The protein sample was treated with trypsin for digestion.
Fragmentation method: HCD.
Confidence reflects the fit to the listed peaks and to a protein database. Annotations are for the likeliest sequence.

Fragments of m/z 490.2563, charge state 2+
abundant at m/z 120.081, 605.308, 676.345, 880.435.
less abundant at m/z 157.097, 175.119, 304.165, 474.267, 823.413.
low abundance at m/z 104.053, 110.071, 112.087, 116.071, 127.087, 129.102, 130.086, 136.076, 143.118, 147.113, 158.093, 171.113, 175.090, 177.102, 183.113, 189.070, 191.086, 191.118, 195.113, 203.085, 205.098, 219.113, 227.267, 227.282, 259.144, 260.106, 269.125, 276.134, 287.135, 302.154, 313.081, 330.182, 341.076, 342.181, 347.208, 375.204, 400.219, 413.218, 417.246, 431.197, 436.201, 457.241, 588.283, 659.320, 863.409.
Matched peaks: 175.119 (y1), 417.246 (y3), 474.267 (y4), 605.308 (y5), 823.413 (y7), 880.435 (y8), 157.097 (b2), 304.165 (b3), 375.204 (b4), 676.345 (b7), 158.093 (y1-NH3), 287.135 (y2-NH3), 400.219 (y3-NH3), 457.241 (y4-NH3), 588.283 (y5-NH3), 659.320 (y6-NH3), 863.409 (y8-NH3), 129.102 (a2), 347.208 (a4), 143.118 (int(GL-CO)), 171.113 (int(GL)), 175.090 (int(AM-CO)), 177.102 (int(GF-CO)), 189.070 (int(MG)), 191.118 (int(FA-CO)), 203.085 (int(AM)), 205.098 (int(GF)), 219.113 (int(FA)), 260.106 (int(AMG)), 276.134 (int(GFA)), 302.154 (int(MGL)), 431.197 (int(MGLE)), 104.053 (Imm-M), 112.087 (Imm-R-NH3), 120.081 (Imm-F)
First choice: VGFAMGLER
Reliability: 99%
Not ruled out: none
Mods: none | Calculated mass: 978.4957 Da | Matched intensity: 93% | Cleavages seen: 8 of 8 | Precursor neutral mass: 978.498 Da | Order not shown by the fragments: none